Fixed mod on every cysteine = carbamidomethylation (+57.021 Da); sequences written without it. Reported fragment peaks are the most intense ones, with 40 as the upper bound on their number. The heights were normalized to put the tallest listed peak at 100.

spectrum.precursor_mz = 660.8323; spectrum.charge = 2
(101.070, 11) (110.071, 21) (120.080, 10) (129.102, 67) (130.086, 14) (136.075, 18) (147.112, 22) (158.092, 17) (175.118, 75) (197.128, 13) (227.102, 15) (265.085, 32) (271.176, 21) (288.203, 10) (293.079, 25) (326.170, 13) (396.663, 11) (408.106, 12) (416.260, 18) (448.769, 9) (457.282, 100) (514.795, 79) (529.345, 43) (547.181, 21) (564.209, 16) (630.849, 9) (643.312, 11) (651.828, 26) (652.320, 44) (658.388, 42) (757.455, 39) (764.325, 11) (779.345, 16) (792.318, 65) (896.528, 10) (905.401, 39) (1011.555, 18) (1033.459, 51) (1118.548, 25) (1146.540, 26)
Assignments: 175.118 y1 | 288.203 y2 | 416.260 y3 | 529.345 y4 | 658.388 y5 | 757.455 y6 | 457.282 y7^2+ | 514.795 y8^2+ | 293.079 b2 | 408.106 b3 | 564.209 b4 | 792.318 b6 | 396.663 b6^2+ | 905.401 b7 | 1033.459 b8 | 1146.540 b9 | 158.092 y1-NH3 | 271.176 y2-NH3 | 896.528 y7-NH3 | 448.769 y7-NH3^2+ | 1011.555 y8-NH3 | 547.181 b4-NH3 | 265.085 a2 | 764.325 a6 | 1118.548 a9 | 651.828 parent-H2O^2+ | 652.320 parent-NH3^2+ | 101.070 imm(Q)
Assignment: M[+31.9898]EDRVEIQIR (confidence 80%); else something unlisted (confidence 20%)

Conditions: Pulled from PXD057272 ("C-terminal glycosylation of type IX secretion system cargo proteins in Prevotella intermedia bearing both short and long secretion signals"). The sample derives from Prevotella intermedia ATCC 25611 = DSM 20706. enzyme=trypsin. Run on Orbitrap Fusion Lumos.